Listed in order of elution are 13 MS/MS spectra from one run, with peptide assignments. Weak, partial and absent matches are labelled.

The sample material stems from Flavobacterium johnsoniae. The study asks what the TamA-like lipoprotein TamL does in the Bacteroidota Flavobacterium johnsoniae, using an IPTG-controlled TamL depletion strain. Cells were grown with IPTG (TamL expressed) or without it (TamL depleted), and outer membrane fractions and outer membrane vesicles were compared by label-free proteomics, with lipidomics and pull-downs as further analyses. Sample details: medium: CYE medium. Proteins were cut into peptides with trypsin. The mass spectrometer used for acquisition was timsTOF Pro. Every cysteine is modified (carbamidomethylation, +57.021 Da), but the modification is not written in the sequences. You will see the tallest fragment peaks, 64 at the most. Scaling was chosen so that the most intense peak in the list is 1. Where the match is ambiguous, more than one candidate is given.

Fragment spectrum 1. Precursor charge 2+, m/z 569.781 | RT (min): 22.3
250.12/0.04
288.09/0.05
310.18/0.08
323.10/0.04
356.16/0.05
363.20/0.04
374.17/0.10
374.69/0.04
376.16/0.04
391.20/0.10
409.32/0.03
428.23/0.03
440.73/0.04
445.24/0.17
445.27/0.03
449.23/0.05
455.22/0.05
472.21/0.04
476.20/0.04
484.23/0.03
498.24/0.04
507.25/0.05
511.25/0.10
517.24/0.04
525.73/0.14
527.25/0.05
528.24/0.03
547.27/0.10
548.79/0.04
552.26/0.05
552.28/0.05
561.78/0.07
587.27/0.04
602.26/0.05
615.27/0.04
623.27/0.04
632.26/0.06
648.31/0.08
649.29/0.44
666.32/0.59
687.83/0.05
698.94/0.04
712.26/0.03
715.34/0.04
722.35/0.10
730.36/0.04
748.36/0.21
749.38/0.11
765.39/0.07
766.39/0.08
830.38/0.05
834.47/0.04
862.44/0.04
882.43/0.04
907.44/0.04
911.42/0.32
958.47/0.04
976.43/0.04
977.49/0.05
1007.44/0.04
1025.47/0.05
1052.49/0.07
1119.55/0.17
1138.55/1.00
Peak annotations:
mz,ion
310.18,y2
552.28,y4
649.29,y5
748.36,y6
374.69,y6^2+
911.42,y7
1025.47,y8
391.20,b3
587.27,b5
715.34,b6
632.26,y5-17
374.17,b3-17
363.20,a3
1138.55,parent
Candidate: LNYVN(-17.03)QNYK 50%; LNYVNQN(-17.03)YK 10%; LNYVNQ(-17.03)NYK 5%
The doubt is over which residue is modified.

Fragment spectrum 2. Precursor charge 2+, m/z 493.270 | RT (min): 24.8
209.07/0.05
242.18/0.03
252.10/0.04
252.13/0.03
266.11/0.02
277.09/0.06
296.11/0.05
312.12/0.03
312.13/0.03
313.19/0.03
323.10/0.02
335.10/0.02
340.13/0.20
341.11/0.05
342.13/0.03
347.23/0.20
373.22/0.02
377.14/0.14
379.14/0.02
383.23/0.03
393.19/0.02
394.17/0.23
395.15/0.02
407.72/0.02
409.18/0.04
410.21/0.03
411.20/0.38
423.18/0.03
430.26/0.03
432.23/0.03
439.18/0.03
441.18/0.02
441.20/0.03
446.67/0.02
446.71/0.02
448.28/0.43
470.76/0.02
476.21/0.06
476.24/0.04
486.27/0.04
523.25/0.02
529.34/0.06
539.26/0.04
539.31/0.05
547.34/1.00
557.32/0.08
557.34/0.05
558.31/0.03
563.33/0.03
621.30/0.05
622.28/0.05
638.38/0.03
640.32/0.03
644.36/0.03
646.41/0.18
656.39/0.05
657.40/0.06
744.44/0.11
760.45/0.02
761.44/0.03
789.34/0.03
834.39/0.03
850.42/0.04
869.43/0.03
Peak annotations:
mz,ion
347.23,y3
448.28,y4
547.34,y5
646.41,y6
760.45,y7
340.13,b3
242.18,y2-18
529.34,y5-18
323.10,b3-17
621.30,b6-18
622.28,b6-17
312.13,a3
313.19,int. NVV
Candidate: (-18.01)-ENNVVTSLK 75%

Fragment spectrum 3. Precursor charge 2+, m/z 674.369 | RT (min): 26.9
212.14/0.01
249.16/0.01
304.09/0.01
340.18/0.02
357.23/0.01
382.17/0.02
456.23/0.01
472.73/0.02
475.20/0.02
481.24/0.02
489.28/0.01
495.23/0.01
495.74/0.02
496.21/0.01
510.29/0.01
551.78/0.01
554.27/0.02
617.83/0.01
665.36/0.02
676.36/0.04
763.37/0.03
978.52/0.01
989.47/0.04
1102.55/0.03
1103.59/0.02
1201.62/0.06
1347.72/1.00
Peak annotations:
mz,ion
617.83,y10^2+
763.37,b6
989.47,b8
495.23,b8^2+
1102.55,b9
551.78,b9^2+
1201.62,b10
665.36,parent-18^2+
1347.72,parent
495.74,b8^2+ isotope
Candidate: LSEYRNPELVK 85%
Modifications: none | Calculated monoisotopic mass: 1346.7194 Da | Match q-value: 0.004 | Order not fixed by the main ion series: S2-N6, P7-E8

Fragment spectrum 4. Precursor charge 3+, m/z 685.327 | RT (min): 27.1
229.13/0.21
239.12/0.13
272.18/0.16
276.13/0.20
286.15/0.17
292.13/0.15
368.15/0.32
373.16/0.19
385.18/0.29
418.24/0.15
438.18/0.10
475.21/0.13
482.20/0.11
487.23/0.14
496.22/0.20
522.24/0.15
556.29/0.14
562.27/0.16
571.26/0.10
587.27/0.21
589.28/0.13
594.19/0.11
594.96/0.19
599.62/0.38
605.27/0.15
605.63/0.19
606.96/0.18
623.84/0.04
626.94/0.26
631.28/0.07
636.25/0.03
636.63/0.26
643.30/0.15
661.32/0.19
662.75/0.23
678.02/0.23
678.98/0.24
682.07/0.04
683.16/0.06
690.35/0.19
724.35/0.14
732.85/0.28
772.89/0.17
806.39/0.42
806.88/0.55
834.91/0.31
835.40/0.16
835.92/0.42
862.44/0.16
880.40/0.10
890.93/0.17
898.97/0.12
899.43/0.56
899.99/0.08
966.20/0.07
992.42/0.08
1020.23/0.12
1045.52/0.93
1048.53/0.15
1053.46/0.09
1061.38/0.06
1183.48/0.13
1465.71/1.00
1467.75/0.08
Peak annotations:
mz,ion
418.24,y3
1045.52,y9
661.32,y11^2+
1465.71,y13
806.88,y14^2+
835.40,y15^2+
899.43,y16^2+
385.18,b5
589.28,b7
880.40,b10
724.35,y13-18^2+
890.93,y16-17^2+
239.12,b4-18
368.15,b5-17
571.26,b7-18
992.42,b11-17
Candidate: GAGAQGFSGFQ(+0.98)PSDAKEKDR 85%
Modifications: deamidation on Q11 | Calculated monoisotopic mass: 2052.9501 Da | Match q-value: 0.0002 | Order not fixed by the main ion series: G1-A4, S8-G9, P12-E17, K18-R20

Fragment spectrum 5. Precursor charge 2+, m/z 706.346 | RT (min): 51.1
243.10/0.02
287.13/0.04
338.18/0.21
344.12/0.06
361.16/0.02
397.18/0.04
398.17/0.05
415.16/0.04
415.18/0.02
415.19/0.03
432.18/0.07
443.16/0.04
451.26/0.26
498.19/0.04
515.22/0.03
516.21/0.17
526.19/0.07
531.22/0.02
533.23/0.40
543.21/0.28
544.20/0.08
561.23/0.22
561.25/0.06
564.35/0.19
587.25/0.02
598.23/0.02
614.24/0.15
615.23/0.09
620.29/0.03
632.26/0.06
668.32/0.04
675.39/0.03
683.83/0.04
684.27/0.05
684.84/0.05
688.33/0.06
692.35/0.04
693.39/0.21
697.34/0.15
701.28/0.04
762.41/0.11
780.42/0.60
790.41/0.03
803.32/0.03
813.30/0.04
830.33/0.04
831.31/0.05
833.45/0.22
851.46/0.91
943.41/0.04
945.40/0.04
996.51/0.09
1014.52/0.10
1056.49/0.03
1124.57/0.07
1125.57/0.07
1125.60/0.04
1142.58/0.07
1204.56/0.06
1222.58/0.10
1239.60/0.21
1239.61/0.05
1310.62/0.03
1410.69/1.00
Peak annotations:
mz,ion
338.18,y2
451.26,y3
564.35,y4
693.39,y5
780.42,y6
851.46,y7
1014.52,y8
1142.58,y9
1239.60,y10
620.29,y10^2+
1310.62,y11
398.17,b4
561.23,b5
632.26,b6
675.39,y5-18
762.41,y6-18
833.45,y7-18
996.51,y8-18
1124.57,y9-18
1125.57,y9-17
1222.58,y10-17
544.20,b5-17
615.23,b6-17
701.28,b7-18
830.33,b8-18
831.31,b8-17
943.41,b9-18
1056.49,b10-18
533.23,a5
697.34,parent-18^2+
Candidate: TAN(-17.03)QYASELIYR 65%; TANQ(-17.03)YASELIYR 10%
The doubt is over which residue is modified.

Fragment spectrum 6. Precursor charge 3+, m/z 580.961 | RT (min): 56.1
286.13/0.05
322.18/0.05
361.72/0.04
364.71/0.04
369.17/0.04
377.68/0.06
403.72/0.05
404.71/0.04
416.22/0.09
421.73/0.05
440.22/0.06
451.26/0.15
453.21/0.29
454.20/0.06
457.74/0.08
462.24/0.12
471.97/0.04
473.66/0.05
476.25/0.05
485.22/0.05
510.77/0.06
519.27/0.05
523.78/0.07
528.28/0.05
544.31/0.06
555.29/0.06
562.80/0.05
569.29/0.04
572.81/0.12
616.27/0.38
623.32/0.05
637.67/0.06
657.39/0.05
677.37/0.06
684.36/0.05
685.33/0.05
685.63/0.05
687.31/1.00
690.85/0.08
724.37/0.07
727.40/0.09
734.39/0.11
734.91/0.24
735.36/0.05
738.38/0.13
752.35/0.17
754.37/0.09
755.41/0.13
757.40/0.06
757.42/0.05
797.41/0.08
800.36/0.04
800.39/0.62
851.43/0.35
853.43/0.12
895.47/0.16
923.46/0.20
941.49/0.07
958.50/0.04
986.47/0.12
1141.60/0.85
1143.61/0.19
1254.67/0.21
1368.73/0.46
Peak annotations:
mz,ion
453.21,y3
616.27,y4
687.31,y5
800.39,y6
986.47,y7
684.36,b6
755.41,b7
941.49,b8
485.22,y7-17^2+
738.38,b7-17
923.46,b8-18
462.24,b8-18^2+
519.27,b9-17^2+
Candidate: QKIGEQAWIAYYN(+0.98)R 90%
Modifications: deamidation on N13 | Calculated monoisotopic mass: 1739.8631 Da | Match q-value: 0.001 | Order not fixed by the main ion series: Q1-Q6, Y12-R14

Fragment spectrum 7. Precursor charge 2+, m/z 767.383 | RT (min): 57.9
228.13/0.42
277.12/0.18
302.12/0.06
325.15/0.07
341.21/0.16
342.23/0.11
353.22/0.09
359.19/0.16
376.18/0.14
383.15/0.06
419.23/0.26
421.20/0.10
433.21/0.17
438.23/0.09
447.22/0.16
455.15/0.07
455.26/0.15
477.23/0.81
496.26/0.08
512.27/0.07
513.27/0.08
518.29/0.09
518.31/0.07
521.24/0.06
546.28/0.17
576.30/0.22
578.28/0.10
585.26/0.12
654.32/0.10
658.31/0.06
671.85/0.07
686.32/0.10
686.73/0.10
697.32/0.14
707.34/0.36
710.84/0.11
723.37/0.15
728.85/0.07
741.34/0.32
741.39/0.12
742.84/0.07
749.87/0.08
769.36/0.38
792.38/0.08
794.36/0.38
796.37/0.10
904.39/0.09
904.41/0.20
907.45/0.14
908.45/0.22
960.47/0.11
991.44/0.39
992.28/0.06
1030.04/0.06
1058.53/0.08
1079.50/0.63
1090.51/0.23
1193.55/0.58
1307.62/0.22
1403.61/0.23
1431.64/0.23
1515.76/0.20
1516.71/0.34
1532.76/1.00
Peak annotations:
mz,ion
477.23,y4
576.30,y5
707.34,y6
794.36,y7
907.45,y8
1079.50,y10
1193.55,y11
710.84,y13^2+
228.13,b2
341.21,b3
455.26,b4
512.27,b5
438.23,b4-17
723.37,b7-17
Candidate: LNLNGDISMVSENK 99%
Modifications: none | Calculated monoisotopic mass: 1532.7505 Da | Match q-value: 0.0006 | Order not fixed by the main ion series: S11-K14

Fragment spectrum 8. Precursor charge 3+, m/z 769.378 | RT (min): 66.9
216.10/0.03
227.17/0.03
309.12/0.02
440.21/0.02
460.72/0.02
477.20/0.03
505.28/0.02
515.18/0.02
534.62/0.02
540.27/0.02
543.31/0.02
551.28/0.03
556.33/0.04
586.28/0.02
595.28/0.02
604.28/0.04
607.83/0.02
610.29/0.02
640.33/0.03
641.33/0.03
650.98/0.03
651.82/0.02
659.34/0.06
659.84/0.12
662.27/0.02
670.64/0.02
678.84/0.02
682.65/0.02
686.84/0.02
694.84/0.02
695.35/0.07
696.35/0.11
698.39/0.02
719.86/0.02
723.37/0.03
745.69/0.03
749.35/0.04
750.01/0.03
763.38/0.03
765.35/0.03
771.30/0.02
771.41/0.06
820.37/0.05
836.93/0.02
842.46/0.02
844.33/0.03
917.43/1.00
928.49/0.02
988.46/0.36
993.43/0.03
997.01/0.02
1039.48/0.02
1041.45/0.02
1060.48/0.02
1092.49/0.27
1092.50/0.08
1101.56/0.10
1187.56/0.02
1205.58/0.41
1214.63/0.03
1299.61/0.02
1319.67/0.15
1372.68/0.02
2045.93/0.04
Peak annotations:
mz,ion
820.37,y7
917.43,y8
988.46,y9
1101.56,y10
551.28,y10^2+
1214.63,y11
607.83,y11^2+
216.10,b2
477.20,b4
993.43,b10
1092.50,b11
1205.58,b12
1187.56,b12-18
1372.68,b14-17
763.38,parent-18^3+
Candidate: TNFNASGATEVLLAPNDSEVTR 90%
Modifications: none | Calculated monoisotopic mass: 2305.1186 Da | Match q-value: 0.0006 | Order not fixed by the main ion series: T1-N2, F3-N4, A5-E10, N16-R22

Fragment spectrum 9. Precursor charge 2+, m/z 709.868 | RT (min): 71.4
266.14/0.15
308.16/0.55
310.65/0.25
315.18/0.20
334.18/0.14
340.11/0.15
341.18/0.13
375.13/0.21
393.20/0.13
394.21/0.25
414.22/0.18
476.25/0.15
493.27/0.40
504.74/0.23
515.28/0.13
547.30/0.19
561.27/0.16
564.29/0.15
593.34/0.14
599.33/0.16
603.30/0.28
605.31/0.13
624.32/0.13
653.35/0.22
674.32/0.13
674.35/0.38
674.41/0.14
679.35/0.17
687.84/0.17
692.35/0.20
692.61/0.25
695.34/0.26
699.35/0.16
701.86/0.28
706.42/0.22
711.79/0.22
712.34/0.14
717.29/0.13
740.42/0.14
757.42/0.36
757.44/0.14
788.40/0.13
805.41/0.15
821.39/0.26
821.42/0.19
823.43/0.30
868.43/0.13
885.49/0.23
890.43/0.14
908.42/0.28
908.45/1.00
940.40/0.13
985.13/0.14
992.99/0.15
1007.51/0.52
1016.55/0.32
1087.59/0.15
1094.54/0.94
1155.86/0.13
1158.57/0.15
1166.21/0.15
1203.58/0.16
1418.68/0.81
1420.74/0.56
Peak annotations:
mz,ion
603.30,y6
674.35,y7
821.42,y8
908.45,y9
1007.51,y10
1094.54,y11
1158.57,b12
890.43,y9-18
308.16,b3-17
394.21,b4-18
493.27,b5-18
334.18,int. VSF
Candidate: NPISVSFAGVDANK 99%
Modifications: none | Calculated monoisotopic mass: 1417.7201 Da | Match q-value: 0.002 | Order not fixed by the main ion series: N1-I3, G9-A12, N13-K14

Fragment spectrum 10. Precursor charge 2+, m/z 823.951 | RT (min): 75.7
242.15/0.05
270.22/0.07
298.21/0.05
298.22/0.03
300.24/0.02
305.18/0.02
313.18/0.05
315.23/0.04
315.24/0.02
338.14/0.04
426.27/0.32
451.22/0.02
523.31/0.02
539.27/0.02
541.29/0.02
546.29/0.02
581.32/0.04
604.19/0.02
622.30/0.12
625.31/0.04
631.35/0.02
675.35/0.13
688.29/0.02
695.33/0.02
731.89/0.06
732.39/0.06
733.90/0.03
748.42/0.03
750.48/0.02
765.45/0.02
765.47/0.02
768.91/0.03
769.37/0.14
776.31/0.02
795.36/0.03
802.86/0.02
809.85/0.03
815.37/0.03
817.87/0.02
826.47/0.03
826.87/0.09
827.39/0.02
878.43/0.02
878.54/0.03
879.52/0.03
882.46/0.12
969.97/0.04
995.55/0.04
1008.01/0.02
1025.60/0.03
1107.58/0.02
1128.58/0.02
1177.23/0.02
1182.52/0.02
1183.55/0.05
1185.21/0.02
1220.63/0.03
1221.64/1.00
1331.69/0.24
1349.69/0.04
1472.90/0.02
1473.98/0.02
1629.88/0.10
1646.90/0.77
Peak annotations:
mz,ion
305.18,y3
622.30,y6
769.37,y7
882.46,y8
995.55,y9
1221.64,y11
1349.69,y12
675.35,y12^2+
731.89,y13^2+
298.21,b3
426.27,b4
765.45,b7
878.54,b8
1025.60,b9
1331.69,y12-18
748.42,b7-17
270.22,a3
1646.90,parent
313.18,int. AIQ
732.39,y13^2+ isotope
Candidate: LAIQPELLFSTQ(+0.98)GTK 95%
Modifications: deamidation on Q12 | Calculated monoisotopic mass: 1645.8927 Da | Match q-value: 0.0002 | Order not fixed by the main ion series: L1-A2, P5-E6, S10-Q12, G13-K15

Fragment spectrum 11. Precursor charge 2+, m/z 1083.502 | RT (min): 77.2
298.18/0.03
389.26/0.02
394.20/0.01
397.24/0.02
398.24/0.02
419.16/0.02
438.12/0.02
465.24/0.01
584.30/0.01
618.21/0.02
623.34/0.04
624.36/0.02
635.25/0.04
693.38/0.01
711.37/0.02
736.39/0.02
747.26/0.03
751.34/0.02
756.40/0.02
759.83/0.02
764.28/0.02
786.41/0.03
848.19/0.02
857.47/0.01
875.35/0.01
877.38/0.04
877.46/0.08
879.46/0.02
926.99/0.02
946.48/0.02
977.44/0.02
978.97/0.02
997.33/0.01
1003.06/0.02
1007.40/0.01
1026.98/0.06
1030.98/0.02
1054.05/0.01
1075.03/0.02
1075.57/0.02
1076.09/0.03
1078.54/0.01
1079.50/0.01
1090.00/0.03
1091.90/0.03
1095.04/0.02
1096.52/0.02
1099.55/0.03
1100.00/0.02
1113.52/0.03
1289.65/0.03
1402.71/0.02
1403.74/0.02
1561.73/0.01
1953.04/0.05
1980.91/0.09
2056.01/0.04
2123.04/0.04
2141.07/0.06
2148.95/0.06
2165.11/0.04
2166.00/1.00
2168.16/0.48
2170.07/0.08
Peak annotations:
mz,ion
623.34,y5
786.41,y6
1289.65,y10
1402.71,y11
1980.91,y16
635.25,b6
764.28,b7
877.38,b8
618.21,b6-17
747.26,b7-17
1007.40,b9-17
2166.00,parent
Candidate: NAN(+0.98)GNYEIFNLEYAEYIK 75%; NANGN(+0.98)YEIFNLEYAEYIK 5%
The doubt is over which residue is modified.

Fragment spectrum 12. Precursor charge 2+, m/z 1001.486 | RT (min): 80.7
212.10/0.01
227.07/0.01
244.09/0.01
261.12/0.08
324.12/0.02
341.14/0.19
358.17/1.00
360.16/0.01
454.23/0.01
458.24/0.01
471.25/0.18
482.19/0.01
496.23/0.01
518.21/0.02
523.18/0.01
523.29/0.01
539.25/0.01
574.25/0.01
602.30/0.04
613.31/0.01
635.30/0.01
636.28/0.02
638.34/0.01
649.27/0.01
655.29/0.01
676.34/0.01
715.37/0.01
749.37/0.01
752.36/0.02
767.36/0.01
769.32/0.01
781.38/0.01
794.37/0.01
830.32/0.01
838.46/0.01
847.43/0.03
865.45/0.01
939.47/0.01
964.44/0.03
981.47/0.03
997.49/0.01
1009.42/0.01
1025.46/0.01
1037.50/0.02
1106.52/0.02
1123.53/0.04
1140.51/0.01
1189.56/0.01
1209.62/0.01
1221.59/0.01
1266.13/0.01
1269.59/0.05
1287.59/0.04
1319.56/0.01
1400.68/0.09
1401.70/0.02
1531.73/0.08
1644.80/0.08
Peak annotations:
mz,ion
261.12,y2
358.17,y3
471.25,y4
602.30,y5
715.37,y6
523.29,b4
752.36,b6
865.45,b7
1037.50,b9
1287.59,b11
1400.68,b12
1531.73,b13
1644.80,b14
244.09,y2-17
341.14,y3-17
454.23,y4-17
847.43,b7-18
1106.52,b10-18
1269.59,b11-18
Candidate: VIYFNDLDGSYLMIPNQ 99%
Modifications: none | Calculated monoisotopic mass: 2000.9554 Da | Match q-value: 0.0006 | Order not fixed by the main ion series: V1-F4, N5-D6, D8-G9, S10-Y11, N16-Q17

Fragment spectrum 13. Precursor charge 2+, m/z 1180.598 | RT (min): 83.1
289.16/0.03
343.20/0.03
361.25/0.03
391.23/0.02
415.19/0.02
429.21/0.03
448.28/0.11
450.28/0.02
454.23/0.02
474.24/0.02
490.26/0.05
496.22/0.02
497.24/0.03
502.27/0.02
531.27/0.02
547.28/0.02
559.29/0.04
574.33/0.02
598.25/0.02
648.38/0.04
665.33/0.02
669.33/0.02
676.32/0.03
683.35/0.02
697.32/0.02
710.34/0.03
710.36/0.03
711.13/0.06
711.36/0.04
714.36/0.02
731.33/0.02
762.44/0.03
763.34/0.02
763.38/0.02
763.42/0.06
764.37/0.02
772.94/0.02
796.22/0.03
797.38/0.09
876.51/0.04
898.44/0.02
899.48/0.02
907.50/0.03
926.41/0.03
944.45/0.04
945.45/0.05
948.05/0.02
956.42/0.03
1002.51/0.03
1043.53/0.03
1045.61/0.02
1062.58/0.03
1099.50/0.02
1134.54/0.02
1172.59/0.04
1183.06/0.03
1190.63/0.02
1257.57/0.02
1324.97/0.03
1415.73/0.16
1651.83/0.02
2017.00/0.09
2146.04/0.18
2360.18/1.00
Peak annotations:
mz,ion
361.25,y3
448.28,y4
648.38,y6
762.44,y7
1190.63,y10
1415.73,y12
2017.00,y17
343.20,b3
490.26,b4
547.28,b5
710.34,b6
797.38,b7
944.45,b8
898.44,y15-17^2+
429.21,int. EWI
496.22,int. QFGY
945.45,b8 isotope
Candidate: TIQFGYSFPQEWINSISLTK with an M+1 precursor 60%; TIQFGYSFPQEWIN(+0.98)SISLTK 25%
Either deamidation, or the instrument picked a heavier isotope.